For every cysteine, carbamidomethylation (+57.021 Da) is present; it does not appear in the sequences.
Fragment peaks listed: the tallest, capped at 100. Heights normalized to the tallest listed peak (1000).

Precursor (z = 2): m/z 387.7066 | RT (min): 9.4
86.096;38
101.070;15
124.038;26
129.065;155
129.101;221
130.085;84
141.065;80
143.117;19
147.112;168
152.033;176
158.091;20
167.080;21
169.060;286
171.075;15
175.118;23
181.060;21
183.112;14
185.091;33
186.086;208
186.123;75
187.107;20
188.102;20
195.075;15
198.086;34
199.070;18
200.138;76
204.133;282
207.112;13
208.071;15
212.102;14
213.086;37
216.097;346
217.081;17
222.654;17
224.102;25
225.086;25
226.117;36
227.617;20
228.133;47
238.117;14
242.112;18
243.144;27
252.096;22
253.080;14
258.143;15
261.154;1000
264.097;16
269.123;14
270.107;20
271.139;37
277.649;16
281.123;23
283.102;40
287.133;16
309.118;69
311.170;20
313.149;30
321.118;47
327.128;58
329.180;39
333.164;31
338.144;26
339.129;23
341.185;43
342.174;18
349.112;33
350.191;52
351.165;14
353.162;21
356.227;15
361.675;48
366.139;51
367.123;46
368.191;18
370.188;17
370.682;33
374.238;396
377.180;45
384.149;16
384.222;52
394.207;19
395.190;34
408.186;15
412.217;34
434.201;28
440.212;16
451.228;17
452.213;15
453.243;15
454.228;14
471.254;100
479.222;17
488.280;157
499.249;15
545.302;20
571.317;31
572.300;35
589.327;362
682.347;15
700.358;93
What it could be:
1. GQTNIGGK [99%]
Mods: none; Chemical formula: C31H55N11O12; Calculated monoisotopic mass: 773.4032 Da; Precursor error: -5.8 ppm; Bond coverage: 6 of 7; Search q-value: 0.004; Peptide ends: one end was not made by the enzyme; Order not fixed by the main ion series: G1-Q2
Ions assigned: 147.112 = y1 | 204.133 = y2 | 261.154 = y3 | 374.238 = y4 | 488.280 = y5 | 589.327 = y6 | 186.086 = b2 | 287.133 = b3 | 129.101 = y1-H2O | 130.085 = y1-NH3 | 186.123 = y2-H2O | 187.107 = y2-NH3 | 243.144 = y3-H2O | 356.227 = y4-H2O | 471.254 = y5-NH3 | 571.317 = y6-H2O | 572.300 = y6-NH3 | 700.358 = y7-NH3 | 350.191 = y7-H2O^2 | 169.060 = b2-NH3 | 269.123 = b3-H2O | 270.107 = b3-NH3 | 384.149 = b4-NH3 | 158.091 = a2 | 188.102 = int. TN-CO | 198.086 = int. TN-H2O | 200.138 = int. NI-CO | 216.097 = int. TN | 228.133 = int. NI | 311.170 = int. TNI-H2O | 329.180 = int. TNI | 342.174 = int. NIGG | 86.096 = L/I immonium | 101.070 = Q immonium

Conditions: Proteolysis was carried out with trypsin. Spectra were acquired by HCD fragmentation; the instrument was Orbitrap Fusion Lumos.